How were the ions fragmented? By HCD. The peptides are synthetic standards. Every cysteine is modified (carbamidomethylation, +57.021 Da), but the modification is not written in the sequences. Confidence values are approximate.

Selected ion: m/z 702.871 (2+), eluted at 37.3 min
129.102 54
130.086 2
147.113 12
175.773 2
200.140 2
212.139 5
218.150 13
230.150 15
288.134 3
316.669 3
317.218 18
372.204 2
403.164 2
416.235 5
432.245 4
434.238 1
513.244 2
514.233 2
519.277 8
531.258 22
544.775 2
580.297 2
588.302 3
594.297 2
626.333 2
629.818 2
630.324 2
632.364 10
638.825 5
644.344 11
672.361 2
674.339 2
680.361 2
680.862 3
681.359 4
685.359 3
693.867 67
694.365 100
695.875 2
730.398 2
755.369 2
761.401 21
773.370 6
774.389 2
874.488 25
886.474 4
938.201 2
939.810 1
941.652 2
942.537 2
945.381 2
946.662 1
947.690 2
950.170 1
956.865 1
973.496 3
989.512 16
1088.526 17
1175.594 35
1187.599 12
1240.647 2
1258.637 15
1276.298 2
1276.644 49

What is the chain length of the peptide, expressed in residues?
12 residues long.

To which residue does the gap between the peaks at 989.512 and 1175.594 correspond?
The separation is 186.082, consistent with tryptophan (W) at residue mass 186.079.

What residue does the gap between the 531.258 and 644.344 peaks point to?
Peak-to-peak difference 113.086; matches leucine or isoleucine (L/I), residue mass 113.084.

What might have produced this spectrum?
KTWDIELSDVAK [almost certain, 99%]

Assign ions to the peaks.
y1 +K = 147.113, y2 +A = 218.150, y3 +V = 317.218, y4 +D = 432.245, y5 +S = 519.277, y6 +L = 632.364, y7 +E = 761.401, y8 +I = 874.488, y9 +D = 989.512, y10 +W = 1175.594, y10++ = 588.302, y11 +T = 1276.644, y11++ = 638.825, b2 +KT = 230.150, b3 +W = 416.235, b4 +D = 531.258, b5 +I = 644.344, b6 +E = 773.370, b7 +L = 886.474, b8 +S = 973.496, b9 +D = 1088.526, b9++ = 544.775, b10 +V = 1187.599, b10++ = 594.297, b11 +A = 1258.637, b11++ = 629.818, y1-H2O = 129.102, y1-NH3 = 130.086, y2-H2O = 200.140, y7-H2O++ = 372.204, b2-H2O = 212.139, b4-H2O = 513.244, b4-NH3 = 514.233, b5-H2O = 626.333, b6-H2O = 755.369, prec-H2O++ = 693.867, prec-NH3++ = 694.365, int. TW = 288.134, int. TWD = 403.164, b11++ isotope = 630.324

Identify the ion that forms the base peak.
The peak at m/z 694.365 is the ion prec-NH3++, which here means the whole peptide after loss of ammonia.

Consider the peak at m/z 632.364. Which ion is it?
That's y6 at m/z 632.364, in other words the last 6 residues (LSDVAK), charge 1+.

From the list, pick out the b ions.
b2, b3, b4, b5, b6, b7, b8, b9, b10 and b11.